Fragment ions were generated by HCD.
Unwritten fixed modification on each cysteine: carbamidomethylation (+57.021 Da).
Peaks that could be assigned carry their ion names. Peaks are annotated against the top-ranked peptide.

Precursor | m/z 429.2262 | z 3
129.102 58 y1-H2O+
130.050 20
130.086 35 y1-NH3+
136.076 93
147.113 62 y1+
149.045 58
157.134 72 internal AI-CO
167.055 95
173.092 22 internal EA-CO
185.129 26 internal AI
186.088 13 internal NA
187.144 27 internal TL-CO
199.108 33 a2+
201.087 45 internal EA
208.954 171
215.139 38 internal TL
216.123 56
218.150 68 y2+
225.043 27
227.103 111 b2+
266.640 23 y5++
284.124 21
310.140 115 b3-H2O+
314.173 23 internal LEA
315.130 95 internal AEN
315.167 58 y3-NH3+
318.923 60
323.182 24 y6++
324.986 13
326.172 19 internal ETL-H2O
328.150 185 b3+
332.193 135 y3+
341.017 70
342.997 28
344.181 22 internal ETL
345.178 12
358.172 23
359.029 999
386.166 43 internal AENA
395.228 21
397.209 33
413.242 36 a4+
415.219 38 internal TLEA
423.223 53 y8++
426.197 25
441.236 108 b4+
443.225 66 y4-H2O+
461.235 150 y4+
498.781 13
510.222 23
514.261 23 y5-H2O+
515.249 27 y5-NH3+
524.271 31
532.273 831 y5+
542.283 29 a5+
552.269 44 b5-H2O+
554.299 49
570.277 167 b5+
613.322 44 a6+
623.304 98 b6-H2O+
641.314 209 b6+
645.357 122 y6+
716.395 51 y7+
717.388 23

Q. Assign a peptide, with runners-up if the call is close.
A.
  PETLEAIAENAK (0.99)

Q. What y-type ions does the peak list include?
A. y1, y2, y3, y4, y5, y6, y7 and y8.

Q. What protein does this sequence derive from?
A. CCA tRNA nucleotidyltransferase 1, mitochondrial (TRNT1, Q96Q11), residues 217 to 228.

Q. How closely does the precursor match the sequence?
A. The computed m/z is 429.2260; the error is therefore +0.5 ppm.

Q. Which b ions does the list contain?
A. b2, b3, b4, b5 and b6.